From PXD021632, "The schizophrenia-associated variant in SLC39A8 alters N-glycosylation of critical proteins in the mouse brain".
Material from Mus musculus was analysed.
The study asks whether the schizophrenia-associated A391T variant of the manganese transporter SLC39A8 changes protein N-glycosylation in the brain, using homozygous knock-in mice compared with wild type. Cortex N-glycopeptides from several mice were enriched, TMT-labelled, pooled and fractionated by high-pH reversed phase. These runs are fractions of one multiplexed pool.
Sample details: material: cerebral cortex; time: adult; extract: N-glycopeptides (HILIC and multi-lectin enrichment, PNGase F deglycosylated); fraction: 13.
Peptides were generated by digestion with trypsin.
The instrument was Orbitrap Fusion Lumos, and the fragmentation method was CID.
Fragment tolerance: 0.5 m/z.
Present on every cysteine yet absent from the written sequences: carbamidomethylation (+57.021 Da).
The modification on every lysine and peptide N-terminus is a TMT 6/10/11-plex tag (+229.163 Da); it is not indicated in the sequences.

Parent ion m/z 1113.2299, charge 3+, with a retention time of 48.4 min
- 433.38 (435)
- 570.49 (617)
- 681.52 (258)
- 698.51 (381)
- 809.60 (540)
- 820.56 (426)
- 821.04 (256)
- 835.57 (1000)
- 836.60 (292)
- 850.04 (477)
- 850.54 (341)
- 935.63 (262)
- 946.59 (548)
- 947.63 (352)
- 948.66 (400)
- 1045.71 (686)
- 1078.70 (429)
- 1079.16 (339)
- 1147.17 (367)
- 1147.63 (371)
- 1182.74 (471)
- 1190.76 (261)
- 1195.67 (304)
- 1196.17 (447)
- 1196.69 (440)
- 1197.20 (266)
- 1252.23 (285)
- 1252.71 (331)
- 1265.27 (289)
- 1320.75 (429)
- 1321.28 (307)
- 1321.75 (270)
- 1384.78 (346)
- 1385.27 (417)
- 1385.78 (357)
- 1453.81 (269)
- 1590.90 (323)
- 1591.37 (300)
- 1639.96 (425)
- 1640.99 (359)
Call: VFFGEHVHGATIN[Deamidated]FTMENQIHQHGK
Estimated probability: 0.90
Chemical formula: C145[13C]8H227N39[15N]2O41S
Theoretical neutral mass: 3336.6868 Da
Precursor error: -5.7 ppm
Explained intensity: 71%
Bond coverage: 11 of 24
Precursor neutral mass: 3336.668 Da
Order taken from the database: V1-E5, G9-N13, F14-E17, N18-Q19, G24-K25
Labelled peaks:
y5 835.57
b7 1045.71
y3 570.49
b6 946.59
b5 809.60
y12^2+ 850.04
b8 1182.74
y19^2+ 1196.69
y2 433.38
y17^2+ 1078.70
b21^2+ 1320.75
b13^2+ 820.56
b13 1639.96
y6 948.66
y4 698.51
y18^2+ 1147.17
b13 isotope 1640.99
b6 isotope 947.63
b22^2+ 1384.78
b19^2+ 1195.67
y5 isotope 836.60
y20^2+ 1265.27
b20^2+ 1252.23
b15-H2O^2+ 935.63
y8 1190.76
y4-NH3 681.52